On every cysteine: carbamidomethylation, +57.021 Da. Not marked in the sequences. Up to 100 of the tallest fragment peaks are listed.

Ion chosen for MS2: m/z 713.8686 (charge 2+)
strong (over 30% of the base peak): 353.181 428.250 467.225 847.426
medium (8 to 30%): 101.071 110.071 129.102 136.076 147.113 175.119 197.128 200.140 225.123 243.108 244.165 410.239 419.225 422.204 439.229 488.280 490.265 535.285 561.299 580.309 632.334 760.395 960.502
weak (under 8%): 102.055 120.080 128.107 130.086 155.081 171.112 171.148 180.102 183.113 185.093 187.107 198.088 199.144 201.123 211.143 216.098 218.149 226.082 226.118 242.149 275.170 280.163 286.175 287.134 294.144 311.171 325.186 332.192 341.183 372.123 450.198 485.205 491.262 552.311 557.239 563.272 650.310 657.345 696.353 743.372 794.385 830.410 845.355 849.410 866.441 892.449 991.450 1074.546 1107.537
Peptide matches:
- [-17.0265]-QLQNISQAAASGGAK, probability 99%
Mods: cyclisation to pyroglutamate on the N-terminus; Formula: C59H99N19O22; Calculated monoisotopic mass: 1425.7212 Da; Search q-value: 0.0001; Protein's organism: Mus musculus; Neutral mass: 1425.723 Da; Order taken from the database: Q1-L2
Fragment assignments: Imm-Q at 101.07, y1-H2O at 129.10, y1-NH3 at 130.09, y1 at 147.11, a2 at 197.13, int SQ-H2O at 198.09, y2-H2O at 200.14, y2-NH3 at 201.12, int SQ at 216.10, y2 at 218.15, b2 at 225.12, int LQ at 242.15, int QN at 243.11, y3 at 275.17, int SQA at 287.13, a3 at 325.19, y4 at 332.19, b3 at 353.18, y5 at 419.23, a4 at 439.23, b4-NH3 at 450.20, b4 at 467.23, y6 at 490.27, a5 at 552.31, y7 at 561.30, b5 at 580.31, y8 at 632.33, b6-NH3 at 650.31, y9-NH3 at 743.37, y9 at 760.40, y10 at 847.43, b8-NH3 at 849.41, b8 at 866.44, y11 at 960.50, y12 at 1074.55

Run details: This one is from Mus musculus. Proteolytic enzyme: trypsin. The spectra were recorded on Q Exactive Plus.